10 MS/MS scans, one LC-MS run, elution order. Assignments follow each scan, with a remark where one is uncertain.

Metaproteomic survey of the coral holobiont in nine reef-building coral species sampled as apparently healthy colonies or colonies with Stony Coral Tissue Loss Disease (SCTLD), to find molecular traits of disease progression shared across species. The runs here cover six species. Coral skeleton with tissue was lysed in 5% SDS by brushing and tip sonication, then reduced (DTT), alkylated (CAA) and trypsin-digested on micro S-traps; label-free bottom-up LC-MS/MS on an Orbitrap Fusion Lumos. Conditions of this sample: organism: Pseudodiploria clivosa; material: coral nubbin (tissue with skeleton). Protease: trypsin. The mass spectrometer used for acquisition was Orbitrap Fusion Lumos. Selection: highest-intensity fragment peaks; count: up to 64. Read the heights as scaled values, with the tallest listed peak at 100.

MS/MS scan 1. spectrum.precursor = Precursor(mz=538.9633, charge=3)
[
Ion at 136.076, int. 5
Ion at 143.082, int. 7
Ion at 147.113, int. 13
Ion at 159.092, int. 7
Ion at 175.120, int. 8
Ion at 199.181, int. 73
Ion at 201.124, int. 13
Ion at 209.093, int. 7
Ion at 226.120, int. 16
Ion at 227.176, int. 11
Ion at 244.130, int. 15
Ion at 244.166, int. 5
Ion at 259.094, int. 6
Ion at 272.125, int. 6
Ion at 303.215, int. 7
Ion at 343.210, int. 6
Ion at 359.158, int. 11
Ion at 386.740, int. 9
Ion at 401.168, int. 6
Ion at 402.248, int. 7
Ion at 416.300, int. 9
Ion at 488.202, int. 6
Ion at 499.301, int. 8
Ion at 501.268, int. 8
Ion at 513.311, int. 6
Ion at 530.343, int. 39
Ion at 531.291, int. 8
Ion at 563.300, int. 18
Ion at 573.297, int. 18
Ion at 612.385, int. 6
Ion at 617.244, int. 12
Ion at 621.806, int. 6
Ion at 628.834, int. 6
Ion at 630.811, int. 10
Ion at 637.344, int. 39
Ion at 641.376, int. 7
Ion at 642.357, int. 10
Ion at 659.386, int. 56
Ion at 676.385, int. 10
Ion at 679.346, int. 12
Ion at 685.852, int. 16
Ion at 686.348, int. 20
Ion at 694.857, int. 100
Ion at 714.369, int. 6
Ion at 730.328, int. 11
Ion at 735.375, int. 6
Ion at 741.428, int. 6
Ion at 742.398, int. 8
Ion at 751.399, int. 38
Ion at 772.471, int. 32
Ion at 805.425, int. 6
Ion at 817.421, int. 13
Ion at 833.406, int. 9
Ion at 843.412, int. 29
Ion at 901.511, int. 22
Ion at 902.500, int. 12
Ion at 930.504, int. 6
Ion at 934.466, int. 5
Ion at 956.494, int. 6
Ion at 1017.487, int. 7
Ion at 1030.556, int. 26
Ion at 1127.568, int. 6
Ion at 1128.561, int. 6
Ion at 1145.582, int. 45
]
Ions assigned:
- 175.120: y1 +R
- 303.215: y2 +K
- 416.300: y3 +L
- 659.386: y5 +DQ
- 772.471: y6 +I
- 386.740: y6 2+
- 901.511: y7 +E
- 1030.556: y8 +E
- 1145.582: y9 +D
- 573.297: y9 2+
- 751.399: y12 2+ +AE[Methyl]K[Methyl]
- 501.268: y12 3+
- 714.369: b6
- 843.412: b7 +E
- 956.494: b8 +I
- 641.376: y5-H2O
- 642.357: y5-NH3
- 1127.568: y9-H2O
- 1128.561: y9-NH3
- 742.398: y12-H2O 2+
Peptide call: IAE[Methyl]K[Methyl]DEEIDQLKR
Estimated probability: 0.85

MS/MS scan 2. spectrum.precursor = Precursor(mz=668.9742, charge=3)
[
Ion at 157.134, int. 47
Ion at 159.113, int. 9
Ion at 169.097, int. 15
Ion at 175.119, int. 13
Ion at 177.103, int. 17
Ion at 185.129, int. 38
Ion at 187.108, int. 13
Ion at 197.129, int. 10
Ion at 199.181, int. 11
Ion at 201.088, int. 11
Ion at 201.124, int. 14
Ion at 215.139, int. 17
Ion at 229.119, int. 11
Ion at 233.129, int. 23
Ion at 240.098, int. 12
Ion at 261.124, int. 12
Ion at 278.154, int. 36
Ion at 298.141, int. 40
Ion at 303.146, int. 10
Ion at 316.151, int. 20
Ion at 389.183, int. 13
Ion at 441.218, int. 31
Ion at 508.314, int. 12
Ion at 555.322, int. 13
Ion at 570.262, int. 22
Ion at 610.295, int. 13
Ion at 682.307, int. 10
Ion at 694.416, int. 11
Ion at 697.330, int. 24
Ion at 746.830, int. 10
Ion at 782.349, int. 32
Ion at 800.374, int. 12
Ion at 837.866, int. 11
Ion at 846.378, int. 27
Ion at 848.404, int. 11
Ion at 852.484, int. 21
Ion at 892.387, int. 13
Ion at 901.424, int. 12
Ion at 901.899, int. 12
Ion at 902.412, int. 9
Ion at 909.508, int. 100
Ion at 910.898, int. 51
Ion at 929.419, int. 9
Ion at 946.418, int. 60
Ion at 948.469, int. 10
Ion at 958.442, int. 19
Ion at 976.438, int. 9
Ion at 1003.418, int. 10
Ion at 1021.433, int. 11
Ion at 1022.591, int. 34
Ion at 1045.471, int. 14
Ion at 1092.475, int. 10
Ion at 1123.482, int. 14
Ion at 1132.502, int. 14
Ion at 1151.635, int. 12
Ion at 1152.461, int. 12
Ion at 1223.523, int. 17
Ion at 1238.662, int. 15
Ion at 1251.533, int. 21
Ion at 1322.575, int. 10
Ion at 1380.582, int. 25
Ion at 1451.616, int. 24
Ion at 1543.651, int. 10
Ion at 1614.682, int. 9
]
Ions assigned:
- 278.154: y2 +MK
- 441.218: y3 +Y
- 570.262: y4 +E
- 682.307: y10 2+
- 746.830: y11 2+ +E
- 782.349: y12 2+ +A
- 846.378: y13 2+ +Q
- 910.898: y14 2+ +E
- 946.418: y15 2+ +A
- 185.129: b2 +LA
- 837.866: y13-NH3 2+
- 901.899: y14-H2O 2+
- 157.134: a2
Peptide call: LAEQAERYE[Methyl]EMAEYMK
Estimated probability: 0.30
Lower-ranked matches: LAEQAERYEE[Methyl]MAEYMK (0.30); LAEQAER[Methyl]YEEMAEYMK (0.10)

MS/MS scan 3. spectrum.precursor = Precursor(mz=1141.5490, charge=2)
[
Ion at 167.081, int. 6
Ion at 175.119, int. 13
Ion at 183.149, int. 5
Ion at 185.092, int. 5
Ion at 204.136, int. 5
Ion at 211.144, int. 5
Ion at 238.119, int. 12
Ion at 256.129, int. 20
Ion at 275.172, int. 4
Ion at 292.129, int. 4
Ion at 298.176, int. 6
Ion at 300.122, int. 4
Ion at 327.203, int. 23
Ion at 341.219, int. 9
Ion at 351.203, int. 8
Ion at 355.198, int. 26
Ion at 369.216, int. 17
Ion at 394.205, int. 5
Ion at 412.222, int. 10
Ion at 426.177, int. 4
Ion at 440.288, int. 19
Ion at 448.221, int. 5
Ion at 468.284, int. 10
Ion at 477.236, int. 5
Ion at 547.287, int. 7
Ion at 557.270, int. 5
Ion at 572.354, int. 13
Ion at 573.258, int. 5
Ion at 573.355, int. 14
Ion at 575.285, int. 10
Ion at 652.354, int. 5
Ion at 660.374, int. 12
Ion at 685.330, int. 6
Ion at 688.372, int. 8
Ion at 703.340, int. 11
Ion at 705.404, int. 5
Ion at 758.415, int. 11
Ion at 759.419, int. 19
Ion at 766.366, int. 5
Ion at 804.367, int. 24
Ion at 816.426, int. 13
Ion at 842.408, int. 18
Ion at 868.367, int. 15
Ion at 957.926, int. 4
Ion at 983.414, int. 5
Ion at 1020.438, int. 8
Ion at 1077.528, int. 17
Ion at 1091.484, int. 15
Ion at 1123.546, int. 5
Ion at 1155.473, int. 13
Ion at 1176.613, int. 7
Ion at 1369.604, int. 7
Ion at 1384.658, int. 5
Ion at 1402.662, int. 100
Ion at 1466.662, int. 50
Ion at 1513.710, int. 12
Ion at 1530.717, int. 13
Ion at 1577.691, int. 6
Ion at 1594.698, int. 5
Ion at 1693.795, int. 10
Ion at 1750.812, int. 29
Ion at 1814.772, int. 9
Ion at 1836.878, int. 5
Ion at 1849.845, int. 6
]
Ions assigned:
- 175.119: y1 +R
- 868.367: y7
- 1155.473: y10 +ATD
- 1369.604: y12 +TL
- 1466.662: y13 +P
- 1594.698: y14 +Q
- 1814.772: y16 +GY
- 211.144: b2 +IP
- 298.176: b3 +S
- 369.216: b4 +A
- 468.284: b5 +V
- 688.372: b7 +GY
- 816.426: b8 +Q
- 804.367: y7-CH4SO
- 1020.438: y9-CH4SO
- 1091.484: y10-CH4SO
- 1402.662: y13-CH4SO
- 1530.717: y14-CH4SO
- 1577.691: y14-NH3
- 1693.795: y15-CH4SO
- 1750.812: y16-CH4SO
- 351.203: b4-H2O
- 183.149: a2
- 341.219: a4
- 440.288: a5
- 660.374: a7
- 238.119: internal PSA-H2O
- 256.129: internal PSA
- 355.198: internal PSAV
- 412.222: internal PSAVG
- 448.221: internal VGYQ
- 575.285: internal PSAVGY
Peptide call: IPSAVGYQPTLATDM[Oxidation]GTMQER
Estimated probability: 0.90

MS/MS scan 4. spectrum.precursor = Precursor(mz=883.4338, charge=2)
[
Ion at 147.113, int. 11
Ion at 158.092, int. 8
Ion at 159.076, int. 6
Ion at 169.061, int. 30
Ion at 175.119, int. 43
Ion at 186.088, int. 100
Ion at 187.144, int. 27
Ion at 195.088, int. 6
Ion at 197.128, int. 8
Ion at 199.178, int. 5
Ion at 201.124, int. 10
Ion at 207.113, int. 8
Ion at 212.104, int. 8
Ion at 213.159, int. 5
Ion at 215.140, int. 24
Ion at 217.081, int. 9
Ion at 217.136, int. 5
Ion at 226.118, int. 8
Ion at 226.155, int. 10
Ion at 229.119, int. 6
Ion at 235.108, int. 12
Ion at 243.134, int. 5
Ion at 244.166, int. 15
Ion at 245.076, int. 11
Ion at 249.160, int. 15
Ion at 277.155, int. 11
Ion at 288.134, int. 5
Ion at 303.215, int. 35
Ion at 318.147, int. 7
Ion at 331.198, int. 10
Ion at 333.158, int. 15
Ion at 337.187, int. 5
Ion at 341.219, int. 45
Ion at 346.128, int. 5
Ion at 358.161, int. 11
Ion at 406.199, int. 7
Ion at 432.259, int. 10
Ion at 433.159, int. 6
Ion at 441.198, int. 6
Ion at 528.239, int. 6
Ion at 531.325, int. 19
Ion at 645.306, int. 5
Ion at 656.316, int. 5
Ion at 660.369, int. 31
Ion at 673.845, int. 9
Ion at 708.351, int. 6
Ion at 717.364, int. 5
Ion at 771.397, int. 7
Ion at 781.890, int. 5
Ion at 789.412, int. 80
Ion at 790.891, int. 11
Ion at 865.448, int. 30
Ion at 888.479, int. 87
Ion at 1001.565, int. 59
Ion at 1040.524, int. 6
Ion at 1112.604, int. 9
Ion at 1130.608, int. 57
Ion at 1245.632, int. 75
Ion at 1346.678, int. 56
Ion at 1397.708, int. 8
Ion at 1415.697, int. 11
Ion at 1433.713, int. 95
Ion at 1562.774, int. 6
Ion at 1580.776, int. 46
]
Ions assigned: none
Peptide call: none found

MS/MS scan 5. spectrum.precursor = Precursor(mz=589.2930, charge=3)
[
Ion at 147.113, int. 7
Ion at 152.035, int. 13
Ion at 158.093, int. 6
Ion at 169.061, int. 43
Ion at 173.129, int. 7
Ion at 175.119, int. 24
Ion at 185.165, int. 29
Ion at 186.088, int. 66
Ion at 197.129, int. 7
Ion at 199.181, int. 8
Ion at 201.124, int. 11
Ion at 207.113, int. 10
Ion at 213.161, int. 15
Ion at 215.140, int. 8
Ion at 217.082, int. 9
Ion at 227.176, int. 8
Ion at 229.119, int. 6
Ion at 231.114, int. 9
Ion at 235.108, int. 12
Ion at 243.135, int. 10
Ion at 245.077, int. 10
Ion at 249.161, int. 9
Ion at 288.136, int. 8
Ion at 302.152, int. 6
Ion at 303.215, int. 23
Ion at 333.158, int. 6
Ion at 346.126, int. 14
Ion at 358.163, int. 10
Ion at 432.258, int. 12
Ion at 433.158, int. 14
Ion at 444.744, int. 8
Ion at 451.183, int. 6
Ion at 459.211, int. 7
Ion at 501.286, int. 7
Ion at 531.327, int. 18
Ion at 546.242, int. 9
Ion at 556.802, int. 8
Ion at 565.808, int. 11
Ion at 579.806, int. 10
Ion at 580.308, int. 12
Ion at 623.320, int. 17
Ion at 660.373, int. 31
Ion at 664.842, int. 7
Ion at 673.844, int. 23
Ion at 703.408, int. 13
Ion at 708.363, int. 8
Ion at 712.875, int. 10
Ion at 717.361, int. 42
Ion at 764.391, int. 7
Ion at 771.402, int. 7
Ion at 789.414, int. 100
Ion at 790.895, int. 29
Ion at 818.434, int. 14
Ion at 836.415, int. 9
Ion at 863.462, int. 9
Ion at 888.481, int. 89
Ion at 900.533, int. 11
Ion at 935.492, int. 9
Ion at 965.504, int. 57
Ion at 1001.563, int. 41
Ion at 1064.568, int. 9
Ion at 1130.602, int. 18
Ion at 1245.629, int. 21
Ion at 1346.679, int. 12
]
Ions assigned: none
Peptide call: not identified

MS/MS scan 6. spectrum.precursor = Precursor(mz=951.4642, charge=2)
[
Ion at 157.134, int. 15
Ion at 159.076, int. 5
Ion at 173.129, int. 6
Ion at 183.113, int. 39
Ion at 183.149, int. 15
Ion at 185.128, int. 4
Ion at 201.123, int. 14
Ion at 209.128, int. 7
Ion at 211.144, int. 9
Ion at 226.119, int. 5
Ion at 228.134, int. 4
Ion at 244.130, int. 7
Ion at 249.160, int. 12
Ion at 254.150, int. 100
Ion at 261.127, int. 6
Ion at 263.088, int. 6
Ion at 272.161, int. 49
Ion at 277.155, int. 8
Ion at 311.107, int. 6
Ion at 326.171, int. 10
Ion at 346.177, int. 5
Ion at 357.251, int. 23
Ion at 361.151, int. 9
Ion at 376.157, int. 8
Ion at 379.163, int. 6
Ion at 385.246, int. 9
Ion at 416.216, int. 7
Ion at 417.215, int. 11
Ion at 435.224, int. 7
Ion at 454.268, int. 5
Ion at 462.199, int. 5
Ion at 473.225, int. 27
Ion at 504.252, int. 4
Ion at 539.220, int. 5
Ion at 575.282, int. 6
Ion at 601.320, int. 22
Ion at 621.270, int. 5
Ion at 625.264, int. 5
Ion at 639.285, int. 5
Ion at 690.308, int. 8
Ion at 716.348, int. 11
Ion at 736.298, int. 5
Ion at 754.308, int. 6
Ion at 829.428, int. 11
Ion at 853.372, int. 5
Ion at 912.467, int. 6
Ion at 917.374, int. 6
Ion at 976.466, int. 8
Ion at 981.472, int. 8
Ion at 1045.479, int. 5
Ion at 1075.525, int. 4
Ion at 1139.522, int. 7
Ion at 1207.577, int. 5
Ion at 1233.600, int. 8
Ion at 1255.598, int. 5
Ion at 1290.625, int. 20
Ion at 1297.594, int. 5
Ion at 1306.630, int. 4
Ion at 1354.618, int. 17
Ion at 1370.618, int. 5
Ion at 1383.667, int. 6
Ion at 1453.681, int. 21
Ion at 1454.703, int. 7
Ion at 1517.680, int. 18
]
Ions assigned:
- 263.088: y2 +DE
- 473.225: y4 +PI
- 601.320: y5 +K
- 716.348: y6 +D
- 829.428: y7 +L
- 976.466: y8 +M[Oxidation]
- 1139.522: y9 +Y
- 1297.594: y11 +GT
- 1354.618: y12 +G
- 1517.680: y13 +Y
- 201.123: b2 +LS
- 272.161: b3 +A
- 385.246: b4 +I
- 912.467: y8-CH4SO
- 1075.525: y9-CH4SO
- 1233.600: y11-CH4SO
- 1290.625: y12-CH4SO
- 1453.681: y13-CH4SO
- 183.113: b2-H2O
- 254.150: b3-H2O
- 173.129: a2
- 357.251: a4
- 157.134: internal AI-CO
- 159.076: internal SA
- 183.149: internal PI-CO
- 185.128: internal AI
- 211.144: internal PI
- 244.130: internal DK
- 249.160: internal IY-CO
- 261.127: internal M[Oxidation]L
- 277.155: internal IY
- 311.107: internal YM[Oxidation]
- 326.171: internal PID
- 376.157: internal M[Oxidation]LD
- 379.163: internal YGGT
- 435.224: internal SAIY
- 454.268: internal LDKP
- 504.252: internal M[Oxidation]LDK
- 539.220: internal YM[Oxidation]LD
Peptide call: LSAIYGGTYM[Oxidation]LDKPIDE
Estimated probability: 0.99

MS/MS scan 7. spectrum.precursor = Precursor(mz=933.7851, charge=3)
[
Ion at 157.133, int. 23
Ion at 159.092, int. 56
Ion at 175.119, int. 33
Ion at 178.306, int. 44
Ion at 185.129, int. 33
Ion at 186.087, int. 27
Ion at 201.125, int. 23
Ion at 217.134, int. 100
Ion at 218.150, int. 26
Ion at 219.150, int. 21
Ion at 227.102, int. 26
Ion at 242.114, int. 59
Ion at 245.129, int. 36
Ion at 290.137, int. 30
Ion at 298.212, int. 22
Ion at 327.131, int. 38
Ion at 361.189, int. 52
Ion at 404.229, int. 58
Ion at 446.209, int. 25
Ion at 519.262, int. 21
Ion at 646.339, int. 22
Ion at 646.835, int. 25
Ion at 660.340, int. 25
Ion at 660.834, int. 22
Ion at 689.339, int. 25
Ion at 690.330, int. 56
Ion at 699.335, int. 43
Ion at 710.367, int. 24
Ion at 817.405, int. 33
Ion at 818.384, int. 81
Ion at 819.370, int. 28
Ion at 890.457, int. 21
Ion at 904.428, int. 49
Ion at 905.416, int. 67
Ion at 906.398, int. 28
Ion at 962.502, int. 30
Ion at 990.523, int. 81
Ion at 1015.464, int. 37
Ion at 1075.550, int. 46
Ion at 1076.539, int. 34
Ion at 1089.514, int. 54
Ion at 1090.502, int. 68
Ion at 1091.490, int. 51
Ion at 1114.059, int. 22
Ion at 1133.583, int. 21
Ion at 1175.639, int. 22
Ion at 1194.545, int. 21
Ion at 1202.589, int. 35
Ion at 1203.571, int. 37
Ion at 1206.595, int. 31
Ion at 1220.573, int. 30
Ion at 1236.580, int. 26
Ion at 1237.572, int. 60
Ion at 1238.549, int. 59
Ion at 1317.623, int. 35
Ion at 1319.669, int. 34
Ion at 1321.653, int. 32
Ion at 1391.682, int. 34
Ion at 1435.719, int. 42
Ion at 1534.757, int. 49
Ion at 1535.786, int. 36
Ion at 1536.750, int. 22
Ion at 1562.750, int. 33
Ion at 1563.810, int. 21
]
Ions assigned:
- 218.150: y2 +AK
- 404.229: y3 +W
- 689.339: y6 +GNN
- 817.405: y8 +GA
- 904.428: y9 +S
- 1089.514: y11 +GQ
- 1236.580: y12 +F
- 905.416: y17 2+
- 242.114: b3 +SGP
- 446.209: b5 +FG
- 990.523: b9
- 1202.589: b11 +PD
- 1317.623: b12 +N[Deamidated]
- 201.125: y2-NH3
- 1015.464: y10-NH3
- 186.087: internal GAG
- 159.092: Imm-W
Peptide call: SGPFGQLFRPDN[Deamidated]FVFGQSGAGNNWAK
Estimated probability: 0.50
Lower-ranked matches: SGPFGQLFRPDNFVFGQSGAGNN[Deamidated]WAK (0.20); SGPFGQIFRPDNFVFGQSGAGNN[Deamidated]WAK (0.20)

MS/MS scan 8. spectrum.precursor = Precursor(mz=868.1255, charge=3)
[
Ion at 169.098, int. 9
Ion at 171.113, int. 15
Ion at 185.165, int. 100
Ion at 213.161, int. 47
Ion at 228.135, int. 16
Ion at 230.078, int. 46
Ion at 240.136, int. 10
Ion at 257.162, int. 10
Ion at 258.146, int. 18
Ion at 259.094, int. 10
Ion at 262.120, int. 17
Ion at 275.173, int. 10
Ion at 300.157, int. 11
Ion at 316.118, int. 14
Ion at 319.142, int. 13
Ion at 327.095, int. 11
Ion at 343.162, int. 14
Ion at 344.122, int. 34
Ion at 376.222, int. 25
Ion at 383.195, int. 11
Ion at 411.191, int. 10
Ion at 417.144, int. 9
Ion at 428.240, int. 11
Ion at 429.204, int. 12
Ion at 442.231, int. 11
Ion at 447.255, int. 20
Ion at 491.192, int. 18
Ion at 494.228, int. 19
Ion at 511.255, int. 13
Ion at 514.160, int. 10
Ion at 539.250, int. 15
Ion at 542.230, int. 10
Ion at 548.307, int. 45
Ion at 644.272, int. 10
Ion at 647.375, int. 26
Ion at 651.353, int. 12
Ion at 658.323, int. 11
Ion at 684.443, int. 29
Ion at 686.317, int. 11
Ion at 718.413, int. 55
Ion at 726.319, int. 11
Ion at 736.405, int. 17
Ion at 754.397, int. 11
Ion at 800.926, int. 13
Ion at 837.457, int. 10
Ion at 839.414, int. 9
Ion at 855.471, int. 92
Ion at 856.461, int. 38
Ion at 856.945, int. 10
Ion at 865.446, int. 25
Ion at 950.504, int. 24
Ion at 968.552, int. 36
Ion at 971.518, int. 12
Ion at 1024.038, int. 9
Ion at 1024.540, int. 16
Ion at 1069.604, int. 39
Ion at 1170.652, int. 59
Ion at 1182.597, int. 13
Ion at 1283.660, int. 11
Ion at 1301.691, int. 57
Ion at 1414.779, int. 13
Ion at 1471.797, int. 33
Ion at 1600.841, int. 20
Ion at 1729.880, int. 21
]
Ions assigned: none
Peptide call: none found

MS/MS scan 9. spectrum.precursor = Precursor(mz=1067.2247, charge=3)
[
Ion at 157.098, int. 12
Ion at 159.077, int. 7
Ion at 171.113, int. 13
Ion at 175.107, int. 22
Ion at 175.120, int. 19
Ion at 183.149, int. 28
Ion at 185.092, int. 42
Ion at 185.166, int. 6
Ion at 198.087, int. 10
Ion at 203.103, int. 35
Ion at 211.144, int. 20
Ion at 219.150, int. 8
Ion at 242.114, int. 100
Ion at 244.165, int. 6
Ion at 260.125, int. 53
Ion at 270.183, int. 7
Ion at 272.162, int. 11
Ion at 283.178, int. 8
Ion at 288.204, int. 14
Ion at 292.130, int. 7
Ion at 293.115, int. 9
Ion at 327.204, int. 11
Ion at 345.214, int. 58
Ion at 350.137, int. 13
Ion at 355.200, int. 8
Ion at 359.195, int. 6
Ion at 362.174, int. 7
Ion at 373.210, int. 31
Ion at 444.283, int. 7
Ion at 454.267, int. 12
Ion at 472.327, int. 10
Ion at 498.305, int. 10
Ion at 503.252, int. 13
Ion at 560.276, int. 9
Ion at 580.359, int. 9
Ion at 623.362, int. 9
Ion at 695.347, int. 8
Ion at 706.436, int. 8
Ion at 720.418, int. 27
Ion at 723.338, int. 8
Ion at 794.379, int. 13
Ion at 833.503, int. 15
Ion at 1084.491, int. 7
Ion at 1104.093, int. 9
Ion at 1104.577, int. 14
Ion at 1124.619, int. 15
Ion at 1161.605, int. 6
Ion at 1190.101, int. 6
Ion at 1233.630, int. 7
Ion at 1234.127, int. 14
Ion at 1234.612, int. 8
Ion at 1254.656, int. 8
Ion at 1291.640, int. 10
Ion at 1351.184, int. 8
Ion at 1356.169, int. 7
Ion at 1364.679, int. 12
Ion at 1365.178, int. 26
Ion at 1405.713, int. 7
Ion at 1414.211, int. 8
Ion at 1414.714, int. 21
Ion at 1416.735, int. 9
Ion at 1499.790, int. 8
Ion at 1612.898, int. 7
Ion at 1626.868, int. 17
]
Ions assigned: none
Peptide call: unassigned

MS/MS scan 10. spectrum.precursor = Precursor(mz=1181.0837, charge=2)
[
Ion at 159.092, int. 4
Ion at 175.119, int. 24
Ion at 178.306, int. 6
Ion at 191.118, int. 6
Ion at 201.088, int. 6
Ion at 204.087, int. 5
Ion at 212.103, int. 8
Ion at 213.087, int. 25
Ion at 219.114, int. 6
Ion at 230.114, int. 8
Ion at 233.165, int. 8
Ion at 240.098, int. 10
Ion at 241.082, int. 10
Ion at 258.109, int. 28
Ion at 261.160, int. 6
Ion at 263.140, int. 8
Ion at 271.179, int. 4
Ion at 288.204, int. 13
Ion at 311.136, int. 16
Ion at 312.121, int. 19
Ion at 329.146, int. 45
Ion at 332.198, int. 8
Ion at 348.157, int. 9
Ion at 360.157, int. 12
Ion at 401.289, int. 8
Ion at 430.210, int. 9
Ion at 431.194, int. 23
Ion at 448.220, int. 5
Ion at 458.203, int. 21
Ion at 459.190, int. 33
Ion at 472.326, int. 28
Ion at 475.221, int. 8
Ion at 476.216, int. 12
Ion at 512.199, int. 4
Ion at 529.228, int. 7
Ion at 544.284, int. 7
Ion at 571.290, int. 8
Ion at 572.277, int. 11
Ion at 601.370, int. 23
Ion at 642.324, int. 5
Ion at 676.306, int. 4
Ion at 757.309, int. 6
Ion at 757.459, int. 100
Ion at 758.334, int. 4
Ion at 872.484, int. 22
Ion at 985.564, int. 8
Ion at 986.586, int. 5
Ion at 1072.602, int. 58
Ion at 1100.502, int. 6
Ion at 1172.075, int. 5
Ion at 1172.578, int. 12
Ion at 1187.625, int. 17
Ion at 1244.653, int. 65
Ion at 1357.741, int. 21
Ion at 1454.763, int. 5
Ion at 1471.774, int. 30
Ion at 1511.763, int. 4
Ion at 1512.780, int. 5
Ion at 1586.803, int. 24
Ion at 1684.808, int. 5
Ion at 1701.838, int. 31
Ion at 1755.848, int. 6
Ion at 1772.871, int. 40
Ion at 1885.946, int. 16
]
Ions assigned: none
Peptide call: no peptide assigned